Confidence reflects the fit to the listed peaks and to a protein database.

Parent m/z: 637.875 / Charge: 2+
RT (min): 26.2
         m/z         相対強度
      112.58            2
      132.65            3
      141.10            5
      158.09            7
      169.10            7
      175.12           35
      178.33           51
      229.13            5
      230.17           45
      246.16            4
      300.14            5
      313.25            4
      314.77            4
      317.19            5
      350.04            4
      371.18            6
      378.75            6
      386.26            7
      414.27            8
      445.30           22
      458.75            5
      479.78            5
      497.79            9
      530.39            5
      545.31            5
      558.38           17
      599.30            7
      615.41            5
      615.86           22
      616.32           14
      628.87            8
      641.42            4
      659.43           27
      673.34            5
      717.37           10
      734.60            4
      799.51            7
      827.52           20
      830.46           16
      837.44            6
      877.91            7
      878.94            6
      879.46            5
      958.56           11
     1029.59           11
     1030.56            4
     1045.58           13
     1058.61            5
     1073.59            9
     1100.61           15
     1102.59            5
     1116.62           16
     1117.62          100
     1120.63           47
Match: SK[TMT6plex]ITPAMAAR
ID confidence: almost certain
Competing matches: none close
Mods: a TMT 6/10/11-plex tag on K2; Chemical formula: C52[13C]4H100N15[15N]O15S; Intensity explained: 44%; Protein: E3 ubiquitin-protein ligase HUWE1 (HUWE1, Q7Z6Z7); Residues: 1036-1045; Species: Homo sapiens; Measured neutral mass: 1273.735 Da
Identified fragments:
* 230.17 = tag ion
* 175.12 = y1
* 659.43 = b4
* 445.30 = b2
* 827.52 = b6
* 558.38 = b3
* 830.46 = y8
* 616.32 = y6
* 958.56 = b7
* 1029.59 = b8
* 717.37 = y7
* 414.27 = b6²⁺
* 628.87 = precursor-H2O²⁺
* 158.09 = y1-NH3
* 599.30 = y6-NH3
* 378.75 = b5²⁺
* 371.18 = internal-PAMA
* 229.13 = y2-NH3
* 300.14 = internal-PAM
* 479.78 = b7²⁺
* 530.39 = a3
* 317.19 = y3
* 641.42 = b4-H2O
* 246.16 = y2

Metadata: Origin (species): Homo sapiens. The sample: material: cultured cells. The enzyme used for digestion was trypsin. Mass spectrometer Orbitrap Fusion Lumos, fragmentation HCD.